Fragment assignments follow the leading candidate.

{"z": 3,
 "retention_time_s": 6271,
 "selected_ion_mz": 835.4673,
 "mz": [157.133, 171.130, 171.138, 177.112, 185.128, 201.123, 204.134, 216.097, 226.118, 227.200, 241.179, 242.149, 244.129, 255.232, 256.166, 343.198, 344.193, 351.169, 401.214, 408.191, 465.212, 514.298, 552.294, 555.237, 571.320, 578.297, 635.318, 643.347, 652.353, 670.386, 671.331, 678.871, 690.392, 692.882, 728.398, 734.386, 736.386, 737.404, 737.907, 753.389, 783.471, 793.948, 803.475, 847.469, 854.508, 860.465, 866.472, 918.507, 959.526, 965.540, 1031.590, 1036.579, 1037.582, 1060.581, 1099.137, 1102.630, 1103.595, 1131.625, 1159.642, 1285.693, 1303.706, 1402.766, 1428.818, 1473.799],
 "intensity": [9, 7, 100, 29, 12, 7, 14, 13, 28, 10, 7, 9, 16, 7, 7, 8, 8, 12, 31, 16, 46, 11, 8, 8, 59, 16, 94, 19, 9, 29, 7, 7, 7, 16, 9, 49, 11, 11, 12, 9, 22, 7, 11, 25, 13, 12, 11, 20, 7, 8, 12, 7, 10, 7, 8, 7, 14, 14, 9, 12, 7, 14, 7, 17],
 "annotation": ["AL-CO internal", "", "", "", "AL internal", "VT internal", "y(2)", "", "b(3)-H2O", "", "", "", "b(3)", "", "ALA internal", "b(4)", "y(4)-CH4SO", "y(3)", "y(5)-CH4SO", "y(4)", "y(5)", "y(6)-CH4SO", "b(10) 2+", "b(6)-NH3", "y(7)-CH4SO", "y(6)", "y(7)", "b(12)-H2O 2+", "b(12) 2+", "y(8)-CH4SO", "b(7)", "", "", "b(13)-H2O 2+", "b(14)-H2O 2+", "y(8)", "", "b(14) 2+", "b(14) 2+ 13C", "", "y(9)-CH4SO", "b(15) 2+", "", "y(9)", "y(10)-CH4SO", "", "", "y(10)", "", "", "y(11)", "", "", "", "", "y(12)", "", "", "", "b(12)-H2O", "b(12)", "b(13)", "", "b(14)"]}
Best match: GSVVDNVLYRVTVALALVGIGGM[Oxidation]GK (very strong, 99%)
Modified residues: oxidation on M23
Chemical formula: C111H190N30O33S
Precursor error: -1.3 ppm
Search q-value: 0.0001
Protein: Cytochrome c oxidase subunit 7A, mitochondrial (COX7A, Q9VHS2)
Taxon: Drosophila melanogaster
Order not fixed by the main ion series: G1-V3, D5-V7, L8-R10, V11-T12, G24-K25

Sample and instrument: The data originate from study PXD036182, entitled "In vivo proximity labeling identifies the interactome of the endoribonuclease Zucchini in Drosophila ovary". Taxon: Drosophila melanogaster. The protein sample was treated with trypsin for digestion. Measured on Orbitrap Eclipse (HCD).